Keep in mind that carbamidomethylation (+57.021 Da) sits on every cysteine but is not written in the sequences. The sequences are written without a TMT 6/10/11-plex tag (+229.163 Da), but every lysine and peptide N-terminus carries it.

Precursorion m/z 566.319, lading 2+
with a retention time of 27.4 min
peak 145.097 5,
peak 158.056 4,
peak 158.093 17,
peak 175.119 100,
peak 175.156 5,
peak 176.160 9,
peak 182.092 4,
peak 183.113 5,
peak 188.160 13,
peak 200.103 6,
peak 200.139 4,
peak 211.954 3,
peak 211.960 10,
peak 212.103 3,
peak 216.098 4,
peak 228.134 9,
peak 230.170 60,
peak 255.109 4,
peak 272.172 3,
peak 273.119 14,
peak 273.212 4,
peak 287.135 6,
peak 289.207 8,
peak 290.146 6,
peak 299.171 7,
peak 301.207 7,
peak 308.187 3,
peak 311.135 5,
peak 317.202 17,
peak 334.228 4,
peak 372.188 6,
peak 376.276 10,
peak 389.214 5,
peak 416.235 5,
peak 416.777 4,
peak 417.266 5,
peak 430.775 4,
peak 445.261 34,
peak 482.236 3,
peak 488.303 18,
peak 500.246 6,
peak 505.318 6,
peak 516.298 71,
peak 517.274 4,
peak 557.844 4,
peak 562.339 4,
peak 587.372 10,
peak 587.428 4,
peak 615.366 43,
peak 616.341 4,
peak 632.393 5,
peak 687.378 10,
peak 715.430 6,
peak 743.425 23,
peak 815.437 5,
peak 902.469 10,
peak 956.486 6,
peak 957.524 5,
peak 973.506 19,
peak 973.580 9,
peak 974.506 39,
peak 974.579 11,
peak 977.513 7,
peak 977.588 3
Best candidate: SQAVQVDR (very strong)
Matched intensity: 66%; Bonds covered: 7 of 7; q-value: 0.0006; Protein match: 2-iminobutanoate/2-iminopropanoate deaminase (Rida, P52760); Observed mass: 1130.623 Da; Specificity: one end was not made by the enzyme
Explained peaks: y_1 at 175.119, y_2 at 290.146, y_3 at 389.214, y_4 at 517.274, y_5 at 616.341, y_6 at 687.378, y_7 at 815.437, b_1 at 317.202, b_2 at 445.261, b_3 at 516.298, b_4 at 615.366, b_5 at 743.425, b_7 at 957.524, y_1-NH3 at 158.093, y_2-NH3 at 273.119, y_3-NH3 at 372.188, y_4-NH3 at 500.246, a_1 at 289.207, a_2 at 417.266, a_3 at 488.303, a_4 at 587.372, a_5 at 715.430, internal QA at 200.103, internal VQ-CO at 200.139, internal VQ at 228.134, internal QAV at 299.171, cleaved tag at 230.170

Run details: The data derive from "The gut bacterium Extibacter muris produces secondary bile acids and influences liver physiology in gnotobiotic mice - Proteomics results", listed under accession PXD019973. Source species: Mus musculus. Sample conditions: material: liver. Proteins were digested with trypsin. The instrument was Q Exactive HF.